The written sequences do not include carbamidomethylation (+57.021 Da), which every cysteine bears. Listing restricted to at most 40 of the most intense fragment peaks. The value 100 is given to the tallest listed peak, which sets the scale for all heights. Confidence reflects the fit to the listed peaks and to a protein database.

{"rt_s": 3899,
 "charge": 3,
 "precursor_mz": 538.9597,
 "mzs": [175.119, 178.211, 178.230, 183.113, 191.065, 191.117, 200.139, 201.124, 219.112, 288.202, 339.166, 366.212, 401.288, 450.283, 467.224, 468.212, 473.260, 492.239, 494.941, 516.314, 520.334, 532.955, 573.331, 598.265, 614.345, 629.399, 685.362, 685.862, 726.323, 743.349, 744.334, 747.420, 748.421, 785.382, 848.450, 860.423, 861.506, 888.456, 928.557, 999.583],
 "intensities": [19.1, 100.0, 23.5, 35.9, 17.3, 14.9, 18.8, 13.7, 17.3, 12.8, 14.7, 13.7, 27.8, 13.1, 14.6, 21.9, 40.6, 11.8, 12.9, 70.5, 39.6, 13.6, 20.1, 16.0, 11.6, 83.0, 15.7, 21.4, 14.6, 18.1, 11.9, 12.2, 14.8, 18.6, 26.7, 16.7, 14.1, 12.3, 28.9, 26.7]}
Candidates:
* QVQEMAGK(+114.04)IDLLR (99%)
Modified residues: a diglycine remnant of ubiquitin on K8 | Elemental formula: C68H119N21O22S | Mass error: +0.8 ppm | Cleavages seen: 7 of 12 | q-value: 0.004 | Order taken from the database: Q1-A6
Peak identities:
- y1, 175.12
- a2, 200.14
- y2, 288.20
- b3-NH3, 339.17
- y3, 401.29
- b4-H2O, 467.22
- b4-NH3, 468.21
- y4, 516.31
- p-H2O^3, 532.96
- b5-H2O, 598.27
- y5, 629.40
- y11-H2O^2, 685.36
- y11-NH3^2, 685.86
- b7-H2O, 726.32
- b7, 744.33
- y7, 928.56

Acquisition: Source species: Homo sapiens. Recorded for this sample: strain: HEK293T; material: cells; genotype: mysterin wild type overexpression; extract: K-ε-GG ubiquitin remnant peptide enrichment. Protein cleavage by trypsin. Measured on Orbitrap Fusion Lumos (HCD).